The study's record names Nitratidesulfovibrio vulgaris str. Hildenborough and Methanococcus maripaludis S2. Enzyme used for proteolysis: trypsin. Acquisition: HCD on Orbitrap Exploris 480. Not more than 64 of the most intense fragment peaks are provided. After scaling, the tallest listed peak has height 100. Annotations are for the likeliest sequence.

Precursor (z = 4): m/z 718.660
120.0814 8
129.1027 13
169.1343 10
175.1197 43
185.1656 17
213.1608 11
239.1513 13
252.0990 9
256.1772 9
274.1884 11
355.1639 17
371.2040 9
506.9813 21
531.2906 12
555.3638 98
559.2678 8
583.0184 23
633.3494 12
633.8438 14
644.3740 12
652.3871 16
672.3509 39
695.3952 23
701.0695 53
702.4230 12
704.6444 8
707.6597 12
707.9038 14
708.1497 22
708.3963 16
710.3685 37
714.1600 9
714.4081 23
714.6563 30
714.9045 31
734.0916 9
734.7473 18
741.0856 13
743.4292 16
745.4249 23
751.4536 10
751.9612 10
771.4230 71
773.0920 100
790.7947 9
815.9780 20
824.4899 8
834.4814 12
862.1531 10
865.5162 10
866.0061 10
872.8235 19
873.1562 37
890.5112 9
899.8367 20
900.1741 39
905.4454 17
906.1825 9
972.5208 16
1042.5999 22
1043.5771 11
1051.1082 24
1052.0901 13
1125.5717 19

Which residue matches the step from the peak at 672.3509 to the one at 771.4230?
Observed difference: 99.0721. Matching residue: valine (V). Residue mass: 99.0684.

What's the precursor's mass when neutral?
In daltons, 2870.611, from (m/z − 1.00728) × 4.

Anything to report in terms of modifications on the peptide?
No reportable modification.

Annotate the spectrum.
b22+++ at 773.0920; y5 at 555.3638; b7 at 771.4230; y20+++ at 701.0695; y1 at 175.1197; b6 at 672.3509; b26+++ M+1 at 900.1741; y25+++ M+1 at 873.1562; p-NH3++++ M+2 at 714.9045; p-NH3++++ M+1 at 714.6563; y20++ at 1051.1082; y16+++ at 583.0184; p-NH3++++ at 714.4081; y20-NH3++ at 1042.5999; y14+++ at 506.9813; y15-NH3++ at 815.9780; b26+++ at 899.8367; b11 at 1125.5717; y25+++ at 872.8235; b21+++ at 734.7473; int LV-CO at 185.1656; int PGAE at 355.1639; y6-H2O at 652.3871; a7 at 743.4292; b2-NH3 at 239.1513; y24+++ at 834.4814; int LV at 213.1608; y16-NH3++ at 865.5162; y14-NH3++ M+1 at 751.9612; b25+++ at 862.1531; y14-NH3++ at 751.4536; y23+++ at 790.7947; p-H2O++++ at 714.1600; b3 at 371.2040; b2 at 256.1772; y21+++ at 734.0916; y15++ at 824.4899; b5 at 559.2678

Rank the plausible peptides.
VRDMGLVPGAEVEVVGRAPLRDPVALR - 99%

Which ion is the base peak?
Ion: b22+++. m/z: 773.0920. Corresponds to the first 22 residues (VRDMGLVPGAEVEVVGRAPLRD), charge 3+.

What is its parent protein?
Ferrous iron transport protein A, putative (DVU_2572, Q728N1, Nitratidesulfovibrio vulgaris), residues 31 to 57.